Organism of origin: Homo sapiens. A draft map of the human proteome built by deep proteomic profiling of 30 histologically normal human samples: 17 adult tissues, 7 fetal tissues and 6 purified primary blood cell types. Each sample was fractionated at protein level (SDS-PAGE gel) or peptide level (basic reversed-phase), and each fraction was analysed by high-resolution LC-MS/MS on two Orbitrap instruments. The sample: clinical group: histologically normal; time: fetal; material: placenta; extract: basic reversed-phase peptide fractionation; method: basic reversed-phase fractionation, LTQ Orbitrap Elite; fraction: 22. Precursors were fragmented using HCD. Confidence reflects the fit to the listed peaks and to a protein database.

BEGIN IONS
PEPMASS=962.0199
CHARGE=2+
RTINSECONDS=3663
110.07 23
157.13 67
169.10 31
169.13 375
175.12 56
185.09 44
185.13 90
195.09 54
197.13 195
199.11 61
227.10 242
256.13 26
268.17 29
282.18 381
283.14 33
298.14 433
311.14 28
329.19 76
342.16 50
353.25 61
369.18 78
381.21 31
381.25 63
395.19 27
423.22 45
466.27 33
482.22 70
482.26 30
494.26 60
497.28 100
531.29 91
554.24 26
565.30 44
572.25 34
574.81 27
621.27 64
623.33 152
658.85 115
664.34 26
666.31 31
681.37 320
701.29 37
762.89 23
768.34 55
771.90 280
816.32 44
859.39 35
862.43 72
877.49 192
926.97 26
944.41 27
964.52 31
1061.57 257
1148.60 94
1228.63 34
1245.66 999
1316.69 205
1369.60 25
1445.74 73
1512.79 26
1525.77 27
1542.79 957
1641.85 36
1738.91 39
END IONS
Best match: ALPVPEAPSPSPVPSPAPGR
Reliability: 99%
Also possible: none
Mods: none; Formula: C87H139N23O26; Cleavages seen: 14 of 19; Source protein: Embryonal Fyn-associated substrate (EFS, O43281); Location: 309-328; Protein's organism: Homo sapiens; Measured neutral mass: 1922.025 Da; Order not fixed by the main ion series: A1-L2, P12-V13, P14-S15, P16-A17, P18-G19
Annotated peaks: a2 = 157.13 | int AP = 169.10 | int PV-CO = 169.13 | y1 = 175.12 | int PS = 185.09 | b2 = 185.13 | int PV = 197.13 | int PE-CO = 199.11 | int PE = 227.10 | int APS = 256.13 | b3 = 282.18 | int PEA = 298.14 | y3 = 329.19 | a4 = 353.25 | int PSPS = 369.18 | int PSPV = 381.21 | b4 = 381.25 | int PEAP = 395.19 | int PVPE = 423.22 | int PEAPS = 482.22 | int PVPEA = 494.26 | y5 = 497.28 | y11++ = 531.29 | int PSPSPV = 565.30 | y12++ = 574.81 | y13++ = 623.33 | y14++ = 658.85 | y7-NH3 = 664.34 | y7 = 681.37 | y16-H2O++ = 762.89 | y16++ = 771.90 | y9 = 877.49 | y10 = 964.52 | y11 = 1061.57 | y12 = 1148.60 | y13-NH3 = 1228.63 | y13 = 1245.66 | y14 = 1316.69 | y15 = 1445.74 | y16-NH3 = 1525.77 | y16 = 1542.79 | y17 = 1641.85 | y18 = 1738.91